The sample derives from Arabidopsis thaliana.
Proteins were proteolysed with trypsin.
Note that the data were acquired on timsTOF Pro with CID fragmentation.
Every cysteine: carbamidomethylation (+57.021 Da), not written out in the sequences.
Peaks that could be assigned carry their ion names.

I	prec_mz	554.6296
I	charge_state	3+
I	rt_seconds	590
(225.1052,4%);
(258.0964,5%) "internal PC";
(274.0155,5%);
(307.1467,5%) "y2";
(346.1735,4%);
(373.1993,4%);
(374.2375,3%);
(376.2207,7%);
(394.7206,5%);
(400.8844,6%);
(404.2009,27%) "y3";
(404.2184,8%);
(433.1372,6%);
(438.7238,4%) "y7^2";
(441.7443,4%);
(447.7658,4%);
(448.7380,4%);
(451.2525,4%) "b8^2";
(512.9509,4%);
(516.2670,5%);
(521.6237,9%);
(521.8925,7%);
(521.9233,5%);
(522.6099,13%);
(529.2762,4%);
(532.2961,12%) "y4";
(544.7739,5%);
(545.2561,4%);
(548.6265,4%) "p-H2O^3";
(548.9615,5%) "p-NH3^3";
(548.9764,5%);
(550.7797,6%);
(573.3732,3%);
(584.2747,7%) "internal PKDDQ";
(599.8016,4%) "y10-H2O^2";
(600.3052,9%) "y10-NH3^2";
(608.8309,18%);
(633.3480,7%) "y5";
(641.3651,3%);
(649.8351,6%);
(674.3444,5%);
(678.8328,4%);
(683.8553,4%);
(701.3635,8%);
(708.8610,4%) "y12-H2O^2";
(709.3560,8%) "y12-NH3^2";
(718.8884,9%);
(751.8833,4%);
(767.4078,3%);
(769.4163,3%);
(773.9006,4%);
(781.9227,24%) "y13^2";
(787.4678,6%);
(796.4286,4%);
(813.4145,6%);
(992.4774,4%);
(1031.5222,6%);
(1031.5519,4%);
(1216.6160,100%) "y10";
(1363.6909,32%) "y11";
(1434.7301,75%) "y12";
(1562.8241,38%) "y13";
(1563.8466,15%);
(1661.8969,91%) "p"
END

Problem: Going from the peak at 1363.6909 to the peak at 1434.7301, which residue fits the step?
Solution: A difference of 71.0392 is observed; it matches alanine (A), residue mass 71.0371.

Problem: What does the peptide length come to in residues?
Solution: Residues: 14.

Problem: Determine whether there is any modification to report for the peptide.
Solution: No, none.

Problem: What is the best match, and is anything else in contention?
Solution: VKAFPKDDQTKPCK
Match confidence: 99%

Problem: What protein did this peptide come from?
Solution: Large ribosomal subunit protein uL3z (ARP1, P17094), residues 29 to 42; number of other genes with the same peptide: 3.

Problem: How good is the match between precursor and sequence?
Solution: We calculate m/z 554.6275, so the error is +3.8 ppm.

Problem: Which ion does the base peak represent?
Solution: It is y10 at m/z 1216.6160: the last 10 residues (PKDDQTKPCK), charge 1+.

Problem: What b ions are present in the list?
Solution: b8.